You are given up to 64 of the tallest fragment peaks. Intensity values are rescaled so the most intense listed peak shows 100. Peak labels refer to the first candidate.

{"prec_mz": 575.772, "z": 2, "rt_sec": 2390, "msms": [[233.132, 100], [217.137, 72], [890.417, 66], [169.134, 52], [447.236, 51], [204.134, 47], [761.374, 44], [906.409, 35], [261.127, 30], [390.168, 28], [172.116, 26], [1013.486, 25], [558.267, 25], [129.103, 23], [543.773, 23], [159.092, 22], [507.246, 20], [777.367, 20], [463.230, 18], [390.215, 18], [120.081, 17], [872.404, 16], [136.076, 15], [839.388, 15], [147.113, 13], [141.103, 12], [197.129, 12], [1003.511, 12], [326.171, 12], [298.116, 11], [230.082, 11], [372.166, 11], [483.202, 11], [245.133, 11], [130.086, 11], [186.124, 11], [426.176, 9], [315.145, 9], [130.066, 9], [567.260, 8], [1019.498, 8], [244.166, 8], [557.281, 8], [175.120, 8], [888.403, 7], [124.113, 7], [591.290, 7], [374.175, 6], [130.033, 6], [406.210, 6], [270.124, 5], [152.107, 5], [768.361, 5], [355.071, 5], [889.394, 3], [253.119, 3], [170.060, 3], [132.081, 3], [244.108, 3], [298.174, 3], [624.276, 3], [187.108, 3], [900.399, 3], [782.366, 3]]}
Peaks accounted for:
m/z 147.113: y1
m/z 204.134: y2
m/z 390.215: y3
m/z 447.236: y4
m/z 761.374: y6
m/z 890.417: y7
m/z 261.127: b2
m/z 390.168: b3
m/z 129.103: y1-H2O
m/z 130.086: y1-NH3
m/z 186.124: y2-H2O
m/z 187.108: y2-NH3
m/z 558.267: y5-NH3
m/z 872.404: y7-H2O
m/z 197.129: b2-CH4SO
m/z 326.171: b3-CH4SO
m/z 233.132: a2
m/z 543.773: p-CH4SO++
m/z 567.260: p-NH3++
m/z 244.108: internal GW
m/z 315.145: internal WQ
m/z 372.166: internal WQG
m/z 159.092: imm. W
Assignment: M(+15.99)IEWQGWGK
How sure: firm
Not ruled out: nothing close
Formula: C53H75N13O14S | Calculated mass: 1149.5277 Da | Matched intensity: 53% | Protein's organism: Homo sapiens | Precursor neutral mass: 1149.529 Da

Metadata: The sample material stems from Homo sapiens. Tandem mass spectra were obtained by HCD.